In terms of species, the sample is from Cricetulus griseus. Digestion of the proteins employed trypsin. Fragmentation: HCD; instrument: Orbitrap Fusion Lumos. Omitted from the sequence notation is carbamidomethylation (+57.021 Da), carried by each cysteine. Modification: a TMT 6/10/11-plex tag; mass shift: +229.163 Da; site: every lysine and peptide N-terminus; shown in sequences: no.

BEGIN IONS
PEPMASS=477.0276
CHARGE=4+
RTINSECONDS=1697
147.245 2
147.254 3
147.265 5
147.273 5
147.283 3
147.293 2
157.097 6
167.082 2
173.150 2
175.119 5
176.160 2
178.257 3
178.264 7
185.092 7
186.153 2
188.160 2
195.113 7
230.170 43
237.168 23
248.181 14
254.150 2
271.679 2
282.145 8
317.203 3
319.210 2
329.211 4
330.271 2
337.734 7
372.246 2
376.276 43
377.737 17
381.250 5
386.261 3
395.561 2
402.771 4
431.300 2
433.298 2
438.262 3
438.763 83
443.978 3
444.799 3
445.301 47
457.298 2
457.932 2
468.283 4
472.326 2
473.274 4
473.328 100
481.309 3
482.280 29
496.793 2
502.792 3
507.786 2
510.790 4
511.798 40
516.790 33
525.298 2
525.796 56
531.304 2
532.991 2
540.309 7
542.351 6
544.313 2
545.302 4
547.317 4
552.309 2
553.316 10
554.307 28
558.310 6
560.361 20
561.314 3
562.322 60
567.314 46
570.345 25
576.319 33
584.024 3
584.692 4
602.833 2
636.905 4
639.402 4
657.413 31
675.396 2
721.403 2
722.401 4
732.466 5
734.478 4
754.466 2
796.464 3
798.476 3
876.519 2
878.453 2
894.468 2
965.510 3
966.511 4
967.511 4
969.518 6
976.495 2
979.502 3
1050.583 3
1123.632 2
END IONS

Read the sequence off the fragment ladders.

The precursor ion (m/z 477.0276, charge 4+) has a neutral mass of 1904.081 Da.

Reading from the C-terminal end, the y series starts at water plus a proton (19.018):
y1 376.276: +357.258 = K(+229.16)
y2 473.328: +97.052 = P
y3 560.361: +87.033 = S
y4 657.413: +97.052 = P
y5 754.466: +97.053 = P
Interval from the last y ion to the full peptide (MH+): 1150.62 = an unread stretch

We read the b series from the N-terminus, starting from a proton (1.007):
b1 317.203: +316.196 = S with the terminal +229.16
b ion 876.519: +559.316 = an unread stretch
b ion 1050.583: +174.064 = tentatively S + S

From b 1050.583, y 754.466 and the neutral mass: 101.05 = T

From these steps alone: S{559.316}{174.064}TPPSPK.

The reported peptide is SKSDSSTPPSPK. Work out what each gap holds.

559.316: K[TMT6plex]SD, 559.317 by calculation
174.064: SS, 174.064 by calculation
Peptide mass: 1904.082 Da (calculated).

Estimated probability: 99%
Marked peaks: int. PS-CO at 157.097; int. PS-H2O at 167.082; int. PS at 185.092; int. PP at 195.113; whole tag at 230.170; y2(2+) at 237.168; y3-H2O(2+) at 271.679; int. PPS at 282.145; b1 at 317.203; y4(2+) at 329.211; b2(2+) at 337.734; b3-H2O(2+) at 372.246; y1 at 376.276; y5(2+) at 377.737; b3(2+) at 381.250; b4(2+) at 438.763; int. KS at 445.301; b5-H2O(2+) at 473.274; y2 at 473.328; b5(2+) at 482.280; b6-H2O(2+) at 516.790; b6(2+) at 525.796; y3-H2O at 542.351; y3 at 560.361; b7-H2O(2+) at 567.314; b7(2+) at 576.319; y4-H2O at 639.402; y4 at 657.413; y5 at 754.466; b4 at 876.519; b6 at 1050.583